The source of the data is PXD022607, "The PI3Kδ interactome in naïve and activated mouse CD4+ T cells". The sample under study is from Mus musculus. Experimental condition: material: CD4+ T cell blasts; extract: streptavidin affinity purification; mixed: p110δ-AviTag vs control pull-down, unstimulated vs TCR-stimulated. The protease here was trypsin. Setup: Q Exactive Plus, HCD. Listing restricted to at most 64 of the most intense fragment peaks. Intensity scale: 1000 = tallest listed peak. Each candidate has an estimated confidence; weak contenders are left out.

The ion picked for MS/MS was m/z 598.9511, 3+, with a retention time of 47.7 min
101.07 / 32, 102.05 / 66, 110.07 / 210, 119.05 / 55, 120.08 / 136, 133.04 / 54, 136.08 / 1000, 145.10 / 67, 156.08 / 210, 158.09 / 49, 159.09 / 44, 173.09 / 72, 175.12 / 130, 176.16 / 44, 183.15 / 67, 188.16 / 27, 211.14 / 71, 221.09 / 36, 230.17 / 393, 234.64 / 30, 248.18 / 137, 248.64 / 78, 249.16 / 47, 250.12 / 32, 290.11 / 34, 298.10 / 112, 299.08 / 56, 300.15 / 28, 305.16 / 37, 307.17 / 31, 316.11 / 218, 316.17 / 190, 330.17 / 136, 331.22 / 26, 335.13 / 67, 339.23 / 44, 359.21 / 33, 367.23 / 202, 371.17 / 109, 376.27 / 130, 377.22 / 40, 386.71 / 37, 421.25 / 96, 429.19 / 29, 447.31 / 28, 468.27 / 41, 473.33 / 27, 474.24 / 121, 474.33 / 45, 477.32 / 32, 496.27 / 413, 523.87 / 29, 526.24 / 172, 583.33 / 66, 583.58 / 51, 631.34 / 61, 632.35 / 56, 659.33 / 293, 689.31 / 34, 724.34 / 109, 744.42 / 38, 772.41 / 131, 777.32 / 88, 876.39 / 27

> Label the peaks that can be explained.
{"y1+ +H": 156.08, "y2+ +C(cam)": 316.11, "y3+ +L": 429.19, "y4+ +P": 526.24, "y5+ +Y": 689.31, "b1+ +(tmt)-H": 367.23, "b2+ +E": 496.27, "b2++": 248.64, "b3+ +Y": 659.33, "b3++": 330.17, "b4+ +L": 772.41, "b4++": 386.71, "y2-H2O+": 298.10, "a1+": 339.23, "a2+": 468.27, "a3+": 631.34, "a4+": 744.42, "int. PL-CO": 183.15, "int. PL": 211.14, "int. YG": 221.09, "int. YGN": 335.13, "int. PLC(cam)": 371.17, "imm E": 102.05, "imm H": 110.07, "imm C(cam)": 133.04, "imm Y": 136.08, "whole tag": 230.17}

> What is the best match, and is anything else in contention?
(tmt)-HEYLYGNYPLC(cam)H 0.99

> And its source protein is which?
Phosphatidylinositol 4,5-bisphosphate 3-kinase catalytic subunit delta isoform (Pik3cd, O35904), residues 247 to 258 (not unique: other genes encoding it, 1).

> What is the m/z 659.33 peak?
The signal at m/z 659.33 is annotated b3+: the first 3 residues (HEY), charge 1+.

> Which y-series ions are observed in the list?
y1, y2, y3, y4 and y5.